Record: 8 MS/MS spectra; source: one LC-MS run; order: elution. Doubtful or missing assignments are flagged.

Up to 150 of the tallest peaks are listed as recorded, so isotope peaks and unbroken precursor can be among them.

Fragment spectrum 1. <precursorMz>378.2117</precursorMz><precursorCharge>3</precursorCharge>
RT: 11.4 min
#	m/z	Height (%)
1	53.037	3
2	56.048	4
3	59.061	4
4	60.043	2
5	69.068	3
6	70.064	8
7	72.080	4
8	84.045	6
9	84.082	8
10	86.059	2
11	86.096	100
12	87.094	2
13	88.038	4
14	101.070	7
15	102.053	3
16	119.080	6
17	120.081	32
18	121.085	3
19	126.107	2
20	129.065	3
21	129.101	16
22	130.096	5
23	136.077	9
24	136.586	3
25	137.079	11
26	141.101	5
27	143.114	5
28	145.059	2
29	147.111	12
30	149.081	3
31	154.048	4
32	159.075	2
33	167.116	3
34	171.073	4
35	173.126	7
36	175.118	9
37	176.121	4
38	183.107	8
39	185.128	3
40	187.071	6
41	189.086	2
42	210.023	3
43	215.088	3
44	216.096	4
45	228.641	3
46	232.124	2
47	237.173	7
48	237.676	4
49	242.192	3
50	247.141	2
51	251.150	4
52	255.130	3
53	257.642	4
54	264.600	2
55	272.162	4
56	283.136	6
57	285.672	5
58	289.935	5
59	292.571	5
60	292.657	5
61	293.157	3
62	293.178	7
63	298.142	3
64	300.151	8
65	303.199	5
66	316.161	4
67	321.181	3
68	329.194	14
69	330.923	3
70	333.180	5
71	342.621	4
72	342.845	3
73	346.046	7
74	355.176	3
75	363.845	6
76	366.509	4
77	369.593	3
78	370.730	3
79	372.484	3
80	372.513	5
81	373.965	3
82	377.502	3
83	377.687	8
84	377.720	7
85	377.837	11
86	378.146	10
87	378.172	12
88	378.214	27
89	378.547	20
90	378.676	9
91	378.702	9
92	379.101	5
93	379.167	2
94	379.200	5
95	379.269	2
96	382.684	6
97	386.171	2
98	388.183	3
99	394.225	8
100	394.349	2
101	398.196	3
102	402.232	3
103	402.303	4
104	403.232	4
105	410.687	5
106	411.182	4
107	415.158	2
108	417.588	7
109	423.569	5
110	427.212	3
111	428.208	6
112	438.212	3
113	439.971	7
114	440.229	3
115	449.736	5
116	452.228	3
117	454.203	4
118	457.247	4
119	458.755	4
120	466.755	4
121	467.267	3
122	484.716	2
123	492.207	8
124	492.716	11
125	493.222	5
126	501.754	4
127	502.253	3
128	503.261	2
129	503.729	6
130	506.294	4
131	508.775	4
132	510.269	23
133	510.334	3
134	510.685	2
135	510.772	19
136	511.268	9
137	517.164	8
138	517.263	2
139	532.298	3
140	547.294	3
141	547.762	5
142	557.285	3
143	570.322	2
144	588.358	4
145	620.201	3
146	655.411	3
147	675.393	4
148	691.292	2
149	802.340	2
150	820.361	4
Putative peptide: ISEQSDAK(me)LK - fairly high, 85%; something else - very low, 15%
Peaks accounted for: {"60.043": "imm. S", "86.096": "imm. L/I", "88.038": "imm. D", "101.070": "imm. Q", "102.053": "imm. E", "129.101": "y(1)-18", "147.111": "y(1)", "173.126": "a(2)", "183.107": "b(2)-18", "237.173": "y(4)(2+)", "237.676": "y(4)(2+) iso1", "329.194": "y(6)-18(2+)", "402.232": "y(7)(2+)", "402.303": "y(3)", "428.208": "b(8)-18(2+)", "466.755": "y(8)(2+)", "501.754": "y(9)-17(2+)", "502.253": "y(9)-17(2+) iso1", "510.269": "y(9)(2+)", "510.772": "y(9)(2+) iso1", "588.358": "y(5)", "675.393": "y(6)"}

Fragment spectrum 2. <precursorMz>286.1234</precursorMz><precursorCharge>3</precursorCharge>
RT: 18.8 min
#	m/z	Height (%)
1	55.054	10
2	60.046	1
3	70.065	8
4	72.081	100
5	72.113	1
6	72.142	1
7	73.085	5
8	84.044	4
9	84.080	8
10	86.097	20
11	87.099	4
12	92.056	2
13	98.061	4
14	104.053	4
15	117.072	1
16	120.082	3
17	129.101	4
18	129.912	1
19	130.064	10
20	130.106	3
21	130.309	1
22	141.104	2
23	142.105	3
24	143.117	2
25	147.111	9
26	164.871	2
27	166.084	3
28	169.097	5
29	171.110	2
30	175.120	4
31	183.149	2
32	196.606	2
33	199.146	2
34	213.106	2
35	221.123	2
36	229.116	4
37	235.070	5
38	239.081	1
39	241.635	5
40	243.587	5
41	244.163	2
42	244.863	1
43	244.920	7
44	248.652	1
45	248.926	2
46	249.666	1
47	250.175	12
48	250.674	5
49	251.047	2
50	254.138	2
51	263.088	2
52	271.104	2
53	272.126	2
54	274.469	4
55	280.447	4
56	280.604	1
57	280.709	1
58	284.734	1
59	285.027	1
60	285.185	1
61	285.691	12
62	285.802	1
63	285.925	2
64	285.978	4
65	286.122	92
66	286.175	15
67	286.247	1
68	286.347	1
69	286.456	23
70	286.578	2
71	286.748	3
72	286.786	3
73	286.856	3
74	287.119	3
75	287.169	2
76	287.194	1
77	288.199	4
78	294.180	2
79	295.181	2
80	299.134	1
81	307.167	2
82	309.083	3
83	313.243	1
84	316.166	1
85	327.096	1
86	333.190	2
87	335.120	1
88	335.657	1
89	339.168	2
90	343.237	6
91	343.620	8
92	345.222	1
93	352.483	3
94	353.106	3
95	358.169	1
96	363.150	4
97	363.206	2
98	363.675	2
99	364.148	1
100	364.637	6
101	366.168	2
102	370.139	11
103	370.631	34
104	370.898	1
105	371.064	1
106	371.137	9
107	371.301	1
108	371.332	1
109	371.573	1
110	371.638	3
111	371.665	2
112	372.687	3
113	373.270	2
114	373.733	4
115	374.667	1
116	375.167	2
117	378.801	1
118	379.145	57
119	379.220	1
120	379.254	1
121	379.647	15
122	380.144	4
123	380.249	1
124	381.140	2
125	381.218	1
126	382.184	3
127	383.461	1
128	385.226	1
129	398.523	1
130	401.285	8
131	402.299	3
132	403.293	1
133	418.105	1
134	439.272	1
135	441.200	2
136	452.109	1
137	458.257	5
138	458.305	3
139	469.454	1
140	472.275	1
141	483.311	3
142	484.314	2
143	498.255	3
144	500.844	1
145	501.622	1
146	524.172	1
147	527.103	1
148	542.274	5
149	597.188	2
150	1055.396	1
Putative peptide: VAAEDWK plus a calcium ion in place of two protons (+37.947 Da), site not determined - medium, 65%; something else - very low, 35%
Peaks accounted for: {"72.081": "imm. V", "73.085": "imm. V iso1", "84.044": "imm. E-18", "84.080": "imm. K-17", "129.101": "y(1)-18", "143.117": "a(2)", "147.111": "y(1)", "171.110": "b(2)", "235.070": "y(3)-17(2+)", "243.587": "y(3)(2+)", "280.447": "precursor-17(3+)", "316.166": "y(2)-17", "333.190": "y(2)", "343.620": "y(5)(2+)", "370.139": "y(6)-18(2+)", "370.631": "y(6)-17(2+)", "379.145": "y(6)(2+)", "379.647": "y(6)(2+) iso1", "597.188": "y(4)-18"}

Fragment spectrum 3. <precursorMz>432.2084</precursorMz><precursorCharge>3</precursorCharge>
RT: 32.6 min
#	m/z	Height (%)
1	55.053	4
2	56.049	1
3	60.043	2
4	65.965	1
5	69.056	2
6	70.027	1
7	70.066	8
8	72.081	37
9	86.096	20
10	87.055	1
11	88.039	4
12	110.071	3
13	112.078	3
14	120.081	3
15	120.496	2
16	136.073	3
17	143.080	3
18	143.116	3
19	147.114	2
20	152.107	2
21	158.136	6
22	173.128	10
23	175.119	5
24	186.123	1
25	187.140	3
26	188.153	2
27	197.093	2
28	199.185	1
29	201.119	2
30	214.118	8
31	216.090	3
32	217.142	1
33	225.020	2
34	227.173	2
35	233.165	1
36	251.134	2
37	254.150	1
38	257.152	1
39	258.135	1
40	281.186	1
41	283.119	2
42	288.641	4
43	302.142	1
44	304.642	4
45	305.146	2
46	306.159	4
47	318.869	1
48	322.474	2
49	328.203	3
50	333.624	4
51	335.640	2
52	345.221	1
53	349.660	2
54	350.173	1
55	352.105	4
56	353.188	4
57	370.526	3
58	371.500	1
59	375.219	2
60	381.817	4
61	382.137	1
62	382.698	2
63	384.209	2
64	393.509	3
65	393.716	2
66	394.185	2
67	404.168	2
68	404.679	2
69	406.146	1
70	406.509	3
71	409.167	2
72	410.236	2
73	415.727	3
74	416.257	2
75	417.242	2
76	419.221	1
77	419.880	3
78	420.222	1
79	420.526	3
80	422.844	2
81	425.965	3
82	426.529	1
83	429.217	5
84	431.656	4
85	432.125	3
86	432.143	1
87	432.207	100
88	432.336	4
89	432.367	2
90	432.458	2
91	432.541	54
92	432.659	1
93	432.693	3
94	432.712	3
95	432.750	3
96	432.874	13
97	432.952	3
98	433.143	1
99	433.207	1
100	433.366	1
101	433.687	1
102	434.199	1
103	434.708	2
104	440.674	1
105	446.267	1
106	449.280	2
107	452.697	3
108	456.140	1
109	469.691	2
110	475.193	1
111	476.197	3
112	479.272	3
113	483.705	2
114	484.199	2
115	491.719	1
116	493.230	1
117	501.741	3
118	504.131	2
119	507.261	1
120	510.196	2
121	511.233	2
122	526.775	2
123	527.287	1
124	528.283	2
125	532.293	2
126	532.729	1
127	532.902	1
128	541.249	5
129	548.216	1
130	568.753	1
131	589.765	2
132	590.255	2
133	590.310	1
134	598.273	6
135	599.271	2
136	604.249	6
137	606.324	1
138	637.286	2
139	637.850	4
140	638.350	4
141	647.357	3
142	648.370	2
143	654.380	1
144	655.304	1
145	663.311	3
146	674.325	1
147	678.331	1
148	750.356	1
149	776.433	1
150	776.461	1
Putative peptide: none found

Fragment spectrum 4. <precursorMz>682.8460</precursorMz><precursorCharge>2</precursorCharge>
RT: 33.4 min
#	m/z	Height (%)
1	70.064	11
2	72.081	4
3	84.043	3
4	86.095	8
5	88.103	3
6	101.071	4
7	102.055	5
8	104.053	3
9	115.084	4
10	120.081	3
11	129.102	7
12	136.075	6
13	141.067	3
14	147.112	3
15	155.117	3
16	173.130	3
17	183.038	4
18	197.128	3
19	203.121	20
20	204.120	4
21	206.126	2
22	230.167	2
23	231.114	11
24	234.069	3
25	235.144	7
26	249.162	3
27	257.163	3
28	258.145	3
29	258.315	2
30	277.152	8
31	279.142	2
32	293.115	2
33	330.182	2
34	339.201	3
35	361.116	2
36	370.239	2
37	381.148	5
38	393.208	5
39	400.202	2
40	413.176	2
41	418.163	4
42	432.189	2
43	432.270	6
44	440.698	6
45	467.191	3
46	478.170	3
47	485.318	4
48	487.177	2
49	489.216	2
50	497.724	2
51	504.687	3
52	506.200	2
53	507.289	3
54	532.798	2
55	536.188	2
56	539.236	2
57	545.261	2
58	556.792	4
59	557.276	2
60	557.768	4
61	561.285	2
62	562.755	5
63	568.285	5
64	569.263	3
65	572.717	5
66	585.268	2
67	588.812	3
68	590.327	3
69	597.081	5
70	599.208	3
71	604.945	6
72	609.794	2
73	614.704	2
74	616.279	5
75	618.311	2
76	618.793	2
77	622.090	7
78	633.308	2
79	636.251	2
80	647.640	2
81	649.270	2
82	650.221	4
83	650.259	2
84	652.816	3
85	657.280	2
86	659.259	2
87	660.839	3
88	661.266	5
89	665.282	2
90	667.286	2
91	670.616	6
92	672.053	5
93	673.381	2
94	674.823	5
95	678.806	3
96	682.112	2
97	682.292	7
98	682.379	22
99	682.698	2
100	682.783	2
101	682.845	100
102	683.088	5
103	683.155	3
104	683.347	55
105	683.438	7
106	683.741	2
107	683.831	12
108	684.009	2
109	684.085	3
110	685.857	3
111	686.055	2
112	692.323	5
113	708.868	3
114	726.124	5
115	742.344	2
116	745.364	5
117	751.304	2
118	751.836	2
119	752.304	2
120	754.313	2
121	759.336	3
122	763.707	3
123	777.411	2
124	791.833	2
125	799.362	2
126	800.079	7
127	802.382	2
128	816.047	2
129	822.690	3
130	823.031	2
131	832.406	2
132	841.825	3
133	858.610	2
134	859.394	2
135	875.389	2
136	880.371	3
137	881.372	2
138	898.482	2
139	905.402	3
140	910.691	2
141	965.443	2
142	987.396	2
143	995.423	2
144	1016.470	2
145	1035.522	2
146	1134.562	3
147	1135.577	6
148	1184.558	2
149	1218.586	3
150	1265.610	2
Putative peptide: VMVDANEVPIQK with a sodium ion in place of a proton (+21.982 Da); the site is not settled - low, 55%; something else - low, 45%
Peaks accounted for: {"70.064": "imm. P", "72.081": "imm. V", "84.043": "imm. E-18", "86.095": "imm. L/I", "101.071": "imm. Q", "102.055": "imm. E", "104.053": "imm. M", "129.102": "y(1)-18", "147.112": "y(1)", "203.121": "a(2)", "231.114": "b(2)", "258.145": "y(2)-17", "330.182": "b(3)", "339.201": "int. PIQ", "370.239": "y(3)-18", "467.191": "b(4)", "633.308": "y(11)(2+)", "682.845": "precursor(2+)", "683.347": "precursor(2+) iso1", "880.371": "b(8)", "881.372": "b(8) iso1", "898.482": "y(8)", "1134.562": "y(10)", "1218.586": "b(11)", "1265.610": "y(11)"}

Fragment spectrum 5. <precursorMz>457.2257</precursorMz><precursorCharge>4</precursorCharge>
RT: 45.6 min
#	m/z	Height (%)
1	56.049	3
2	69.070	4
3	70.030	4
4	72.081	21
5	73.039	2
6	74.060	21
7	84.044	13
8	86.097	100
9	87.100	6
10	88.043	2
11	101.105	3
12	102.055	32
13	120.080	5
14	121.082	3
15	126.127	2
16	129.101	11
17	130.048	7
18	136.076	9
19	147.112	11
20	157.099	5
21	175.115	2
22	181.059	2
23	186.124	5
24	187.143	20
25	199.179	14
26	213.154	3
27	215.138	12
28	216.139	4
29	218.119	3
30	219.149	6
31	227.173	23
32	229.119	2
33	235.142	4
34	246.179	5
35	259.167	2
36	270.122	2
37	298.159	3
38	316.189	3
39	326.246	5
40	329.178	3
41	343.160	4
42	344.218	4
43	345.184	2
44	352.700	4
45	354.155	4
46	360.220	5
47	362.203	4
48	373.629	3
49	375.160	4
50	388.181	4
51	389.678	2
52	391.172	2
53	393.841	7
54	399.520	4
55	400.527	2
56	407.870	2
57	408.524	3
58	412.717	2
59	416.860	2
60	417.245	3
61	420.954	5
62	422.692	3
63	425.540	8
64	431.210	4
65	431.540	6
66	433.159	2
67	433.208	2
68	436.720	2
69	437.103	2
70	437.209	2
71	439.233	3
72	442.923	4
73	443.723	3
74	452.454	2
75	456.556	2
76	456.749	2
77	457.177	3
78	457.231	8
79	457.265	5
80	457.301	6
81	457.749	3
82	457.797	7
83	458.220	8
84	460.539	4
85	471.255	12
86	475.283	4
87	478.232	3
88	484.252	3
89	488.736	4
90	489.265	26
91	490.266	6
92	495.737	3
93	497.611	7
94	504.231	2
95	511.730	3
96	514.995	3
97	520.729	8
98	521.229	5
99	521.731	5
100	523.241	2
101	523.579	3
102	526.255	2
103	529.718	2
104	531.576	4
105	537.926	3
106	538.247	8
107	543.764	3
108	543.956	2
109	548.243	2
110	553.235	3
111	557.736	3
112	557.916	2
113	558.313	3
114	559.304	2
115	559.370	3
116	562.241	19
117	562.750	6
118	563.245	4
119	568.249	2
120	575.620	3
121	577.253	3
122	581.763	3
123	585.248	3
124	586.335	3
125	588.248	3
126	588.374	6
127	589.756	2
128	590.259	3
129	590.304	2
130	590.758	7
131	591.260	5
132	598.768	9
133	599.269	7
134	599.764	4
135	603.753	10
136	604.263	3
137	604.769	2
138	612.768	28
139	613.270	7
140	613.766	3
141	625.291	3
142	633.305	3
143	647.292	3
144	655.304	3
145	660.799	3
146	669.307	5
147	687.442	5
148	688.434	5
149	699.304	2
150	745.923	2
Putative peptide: TITLEVEPSDTIENVK, carrying a potassium ion in place of a proton (+37.956 Da) at an undetermined site - fairly high, 90%
Peaks accounted for: {"72.081": "imm. V", "74.060": "y(1)(2+)", "84.044": "imm. E-18", "86.097": "imm. L/I", "87.100": "imm. L/I iso1", "101.105": "imm. K", "102.055": "imm. E", "129.101": "y(1)-18", "147.112": "y(1)", "187.143": "a(2)", "215.138": "b(2)", "216.139": "b(2) iso1", "246.179": "y(2)", "316.189": "b(3)", "343.160": "int. ENV", "360.220": "y(3)", "457.265": "int. ITLE", "458.220": "int. TIEN", "471.255": "y(4)-18", "489.265": "y(4)", "490.266": "y(4) iso1", "511.730": "y(9)-18(2+)", "520.729": "y(9)(2+)", "521.229": "y(9)(2+) iso1", "521.731": "y(9)(2+) iso2", "558.313": "b(5)", "585.248": "y(10)(2+)", "699.304": "y(12)(2+)"}

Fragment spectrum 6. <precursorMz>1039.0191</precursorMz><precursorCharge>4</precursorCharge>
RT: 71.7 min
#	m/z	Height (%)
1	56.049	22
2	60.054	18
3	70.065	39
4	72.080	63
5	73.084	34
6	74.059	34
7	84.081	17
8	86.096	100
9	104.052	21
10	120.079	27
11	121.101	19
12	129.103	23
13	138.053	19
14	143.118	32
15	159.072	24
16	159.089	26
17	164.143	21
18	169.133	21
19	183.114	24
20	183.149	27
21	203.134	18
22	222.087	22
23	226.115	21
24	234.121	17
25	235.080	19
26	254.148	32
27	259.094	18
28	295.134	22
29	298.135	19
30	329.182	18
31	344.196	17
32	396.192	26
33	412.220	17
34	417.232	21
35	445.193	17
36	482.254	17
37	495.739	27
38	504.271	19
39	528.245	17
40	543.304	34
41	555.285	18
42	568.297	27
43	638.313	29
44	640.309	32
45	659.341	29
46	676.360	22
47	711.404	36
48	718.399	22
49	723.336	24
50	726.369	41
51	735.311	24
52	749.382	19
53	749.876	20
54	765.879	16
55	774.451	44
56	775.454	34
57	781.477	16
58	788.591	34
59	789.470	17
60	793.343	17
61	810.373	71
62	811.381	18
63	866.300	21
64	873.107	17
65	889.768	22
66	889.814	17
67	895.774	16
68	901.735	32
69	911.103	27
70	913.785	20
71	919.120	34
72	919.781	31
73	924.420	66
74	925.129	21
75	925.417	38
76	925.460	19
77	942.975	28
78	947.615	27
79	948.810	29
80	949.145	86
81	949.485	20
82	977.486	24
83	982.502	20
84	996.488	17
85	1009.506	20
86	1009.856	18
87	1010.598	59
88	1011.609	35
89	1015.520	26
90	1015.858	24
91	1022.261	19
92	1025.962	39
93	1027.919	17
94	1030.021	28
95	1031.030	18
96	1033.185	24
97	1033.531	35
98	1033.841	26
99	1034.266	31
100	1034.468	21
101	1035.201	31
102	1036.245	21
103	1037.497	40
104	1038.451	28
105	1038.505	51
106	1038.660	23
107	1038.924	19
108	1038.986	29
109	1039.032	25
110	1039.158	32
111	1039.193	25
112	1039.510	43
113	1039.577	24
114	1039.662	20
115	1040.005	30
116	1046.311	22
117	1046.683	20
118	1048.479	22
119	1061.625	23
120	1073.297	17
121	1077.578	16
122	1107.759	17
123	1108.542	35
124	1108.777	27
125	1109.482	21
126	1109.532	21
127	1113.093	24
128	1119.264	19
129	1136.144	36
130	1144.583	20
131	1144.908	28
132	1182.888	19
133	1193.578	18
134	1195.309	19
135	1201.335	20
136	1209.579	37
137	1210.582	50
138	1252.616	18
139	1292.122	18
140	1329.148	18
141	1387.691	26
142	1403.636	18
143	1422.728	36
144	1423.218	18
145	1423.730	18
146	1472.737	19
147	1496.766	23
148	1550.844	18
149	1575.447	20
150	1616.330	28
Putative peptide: AALPSHVVTMLDNFPTN(deam)LHPMSQLSAAVTALNSESNFAR - very low, 30%; AALPSHVVTMLDNFPTNLHPMSQLSAAVTALNSESNFAR isolated at M+1 - very low, 25%; AALPSHVVTMLDNFPTNLHPMSQ(deam)LSAAVTALNSESNFAR - very low, 15%; AALPSHVVTMLDN(deam)FPTNLHPMSQLSAAVTALNSESNFAR - very low, 15%; something else - very low, 15%
Peaks accounted for, assuming the first: {"70.065": "imm. P", "72.080": "imm. V", "74.059": "imm. T", "86.096": "imm. L/I", "104.052": "imm. M", "120.079": "imm. F", "329.182": "int. SQL", "504.271": "b(10)(2+)", "723.336": "y(6)", "793.343": "y(7)-17", "810.373": "y(7)", "811.381": "y(7) iso1", "924.420": "y(8)", "925.417": "y(8) iso1", "949.145": "b(27)(3+)", "949.485": "b(27)(3+) iso1", "1108.542": "y(10)", "1144.583": "b(21)(2+)", "1209.579": "y(11)", "1210.582": "y(11) iso1", "1329.148": "y(25)(2+)", "1387.691": "b(26)(2+)", "1472.737": "b(28)(2+)", "1496.766": "b(14)"}

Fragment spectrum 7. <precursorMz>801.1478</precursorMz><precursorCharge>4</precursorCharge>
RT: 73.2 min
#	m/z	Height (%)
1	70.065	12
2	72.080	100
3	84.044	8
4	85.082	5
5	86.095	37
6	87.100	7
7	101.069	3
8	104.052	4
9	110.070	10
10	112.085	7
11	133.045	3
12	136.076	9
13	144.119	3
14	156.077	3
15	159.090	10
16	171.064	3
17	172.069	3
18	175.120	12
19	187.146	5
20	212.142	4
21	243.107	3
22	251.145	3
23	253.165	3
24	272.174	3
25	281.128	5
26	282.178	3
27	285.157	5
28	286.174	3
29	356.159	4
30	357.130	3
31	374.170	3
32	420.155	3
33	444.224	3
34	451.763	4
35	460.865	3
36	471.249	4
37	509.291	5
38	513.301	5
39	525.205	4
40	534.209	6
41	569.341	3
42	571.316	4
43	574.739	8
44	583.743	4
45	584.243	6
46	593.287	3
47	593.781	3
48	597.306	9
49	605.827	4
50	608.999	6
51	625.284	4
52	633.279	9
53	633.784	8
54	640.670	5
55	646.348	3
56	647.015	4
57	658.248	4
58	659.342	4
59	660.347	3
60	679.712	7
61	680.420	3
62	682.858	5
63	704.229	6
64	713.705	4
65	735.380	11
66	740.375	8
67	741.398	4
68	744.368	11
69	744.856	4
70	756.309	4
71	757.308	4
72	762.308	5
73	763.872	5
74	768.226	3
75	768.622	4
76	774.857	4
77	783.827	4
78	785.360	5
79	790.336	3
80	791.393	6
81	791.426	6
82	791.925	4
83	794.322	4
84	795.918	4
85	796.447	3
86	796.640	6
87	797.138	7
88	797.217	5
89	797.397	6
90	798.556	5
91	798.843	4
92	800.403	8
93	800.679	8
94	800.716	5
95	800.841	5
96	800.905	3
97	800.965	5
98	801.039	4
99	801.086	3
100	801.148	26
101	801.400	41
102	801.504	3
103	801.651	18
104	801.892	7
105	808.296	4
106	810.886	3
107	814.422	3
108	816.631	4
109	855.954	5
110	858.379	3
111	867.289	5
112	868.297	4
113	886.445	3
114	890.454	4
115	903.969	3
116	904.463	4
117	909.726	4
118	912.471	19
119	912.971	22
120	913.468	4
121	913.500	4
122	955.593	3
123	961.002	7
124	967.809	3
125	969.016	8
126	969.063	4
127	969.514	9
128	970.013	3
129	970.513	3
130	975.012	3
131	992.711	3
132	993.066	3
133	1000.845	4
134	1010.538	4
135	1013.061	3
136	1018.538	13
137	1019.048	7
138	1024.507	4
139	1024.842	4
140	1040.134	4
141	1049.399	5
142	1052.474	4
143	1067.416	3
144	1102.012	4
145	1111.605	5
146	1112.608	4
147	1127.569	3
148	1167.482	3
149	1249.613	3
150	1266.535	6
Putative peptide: MPC(cam)AEDYLSVVLNQLC(cam)VLHE(me)K(me)TPVSDR - very low, 15%; MPC(cam)AEDYLSVVLNQLC(cam)VLHEK(me)TPVSD(me)R - very low, 15%; something else - medium, 70%
The peaks do not settle the modification site.
Peaks accounted for, assuming the first: {"70.065": "imm. P", "72.080": "imm. V", "84.044": "imm. E-18", "86.095": "imm. L/I", "87.100": "imm. L/I iso1", "101.069": "imm. Q", "104.052": "imm. M", "110.070": "imm. H", "112.085": "imm. R-17", "136.076": "imm. Y", "175.120": "y(1)", "243.107": "int. NQ", "286.174": "int. E(me)K(me)", "471.249": "y(8)-18(2+)", "646.348": "y(16)(3+)", "704.229": "b(6)", "741.398": "y(19)(3+)", "791.426": "y(13)(2+)", "791.925": "y(13)(2+) iso1", "796.640": "precursor-18(4+)", "801.148": "precursor(4+)", "801.400": "precursor(4+) iso1", "801.651": "precursor(4+) iso2", "867.289": "b(7)", "868.297": "b(7) iso1", "903.969": "y(15)-17(2+)", "904.463": "y(15)-17(2+) iso1", "912.471": "y(15)(2+)", "912.971": "y(15)(2+) iso1", "913.468": "y(15)(2+) iso2", "969.016": "y(16)(2+)", "969.514": "y(16)(2+) iso1", "970.013": "y(16)(2+) iso2", "970.513": "y(16)(2+) iso3", "1018.538": "y(17)(2+)", "1019.048": "y(17)(2+) iso1", "1049.399": "b(9)-18", "1067.416": "b(9)", "1111.605": "y(19)(2+)"}

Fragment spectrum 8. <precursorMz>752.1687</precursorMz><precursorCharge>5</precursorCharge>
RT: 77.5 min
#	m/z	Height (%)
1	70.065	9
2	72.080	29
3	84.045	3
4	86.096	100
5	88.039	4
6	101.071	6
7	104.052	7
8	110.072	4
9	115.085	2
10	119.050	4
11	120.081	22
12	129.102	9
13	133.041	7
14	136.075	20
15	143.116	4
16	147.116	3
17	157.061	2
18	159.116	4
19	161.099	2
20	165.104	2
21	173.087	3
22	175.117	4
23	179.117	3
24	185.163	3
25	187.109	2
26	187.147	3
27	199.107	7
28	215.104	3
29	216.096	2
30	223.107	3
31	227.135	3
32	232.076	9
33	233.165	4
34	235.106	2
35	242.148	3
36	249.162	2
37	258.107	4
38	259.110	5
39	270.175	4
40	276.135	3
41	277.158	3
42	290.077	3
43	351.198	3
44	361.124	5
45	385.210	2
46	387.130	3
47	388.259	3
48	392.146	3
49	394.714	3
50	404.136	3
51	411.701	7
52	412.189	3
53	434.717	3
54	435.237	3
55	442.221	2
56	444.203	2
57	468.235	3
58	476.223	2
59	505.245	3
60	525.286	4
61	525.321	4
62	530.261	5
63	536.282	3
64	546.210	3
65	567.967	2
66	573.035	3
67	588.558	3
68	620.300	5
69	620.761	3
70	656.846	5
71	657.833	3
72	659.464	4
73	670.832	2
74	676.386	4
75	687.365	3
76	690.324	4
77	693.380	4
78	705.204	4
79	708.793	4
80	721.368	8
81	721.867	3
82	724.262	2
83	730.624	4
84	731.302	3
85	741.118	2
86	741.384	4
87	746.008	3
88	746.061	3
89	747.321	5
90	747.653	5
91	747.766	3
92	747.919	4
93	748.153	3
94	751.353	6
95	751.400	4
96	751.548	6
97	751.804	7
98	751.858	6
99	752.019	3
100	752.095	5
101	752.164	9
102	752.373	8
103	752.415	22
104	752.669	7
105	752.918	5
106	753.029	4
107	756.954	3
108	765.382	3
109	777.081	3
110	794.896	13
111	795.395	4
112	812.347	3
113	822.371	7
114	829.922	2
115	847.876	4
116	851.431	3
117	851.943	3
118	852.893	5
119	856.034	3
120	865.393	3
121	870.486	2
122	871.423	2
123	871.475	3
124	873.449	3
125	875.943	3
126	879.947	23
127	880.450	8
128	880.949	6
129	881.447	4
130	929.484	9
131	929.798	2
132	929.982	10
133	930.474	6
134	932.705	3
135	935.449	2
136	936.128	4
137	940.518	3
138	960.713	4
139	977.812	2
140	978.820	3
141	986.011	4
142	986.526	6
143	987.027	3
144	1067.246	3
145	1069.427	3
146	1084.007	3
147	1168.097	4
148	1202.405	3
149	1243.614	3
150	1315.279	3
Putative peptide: FQSSAVMALQEAC(cam)EAYLVGLFEDTNLC(cam)AIHAK(me)R - low, 40%; something else - low, 60%
Peaks accounted for: {"72.080": "imm. V", "84.045": "imm. E-18", "86.096": "imm. L/I", "88.039": "imm. D", "101.071": "imm. Q", "104.052": "imm. M", "110.072": "imm. H", "120.081": "imm. F", "133.041": "imm. C(cam)", "136.075": "imm. Y", "159.116": "y(2)(2+)", "175.117": "y(1)", "216.096": "int. QS", "235.106": "int. AY", "242.148": "int. LQ", "258.107": "int. QE", "259.110": "b(2)-17", "276.135": "b(2)", "290.077": "int. C(cam)E", "388.259": "y(3)", "435.237": "y(7)(2+)", "444.203": "int. DTNL", "525.321": "y(4)", "530.261": "y(13)(3+)", "567.967": "y(14)(3+)", "620.300": "b(6)", "656.846": "y(11)(2+)", "721.368": "y(12)(2+)", "721.867": "y(12)(2+) iso1", "752.164": "precursor(5+)", "794.896": "y(13)(2+)", "795.395": "y(13)(2+) iso1", "822.371": "b(8)", "851.431": "y(14)(2+)", "871.423": "y(15)-17(2+)", "879.947": "y(15)(2+)", "880.450": "y(15)(2+) iso1", "880.949": "y(15)(2+) iso2", "881.447": "y(15)(2+) iso3", "929.484": "y(16)(2+)", "929.982": "y(16)(2+) iso1", "935.449": "b(9)", "986.011": "y(17)(2+)"}

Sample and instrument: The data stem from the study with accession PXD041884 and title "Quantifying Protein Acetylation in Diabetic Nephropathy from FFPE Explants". Source species: Homo sapiens. The study tests whether lysine acetylation and protein abundance differ in formalin-fixed paraffin-embedded kidney explant tissue from patients with diabetic kidney disease (n=5) compared with non-diabetic donors (n=7). Total proteome and acetyl-lysine immunoprecipitated peptides were profiled. The deposited runs are group-pooled samples acquired in MS/MS mode to build the peptide identification library. FFPE curls deparaffinized with heptane, proteins extracted with Qproteome FFPE kit plus sonication, urea tryptic digestion, Sep-Pak cleanup, acetyl-Lys immunoprecipitation; reversed-phase LC on Agilent 6550 Q-TOF, positive mode, data-dependent CID MS/MS for library, MS-only for quantitation. Conditions of this sample: material: kidney explant tissue (formalin-fixed paraffin-embedded); clinical group: diabetic kidney disease. Protease: trypsin. Acquired on 6550 iFunnel Q-TOF LC/MS with CID.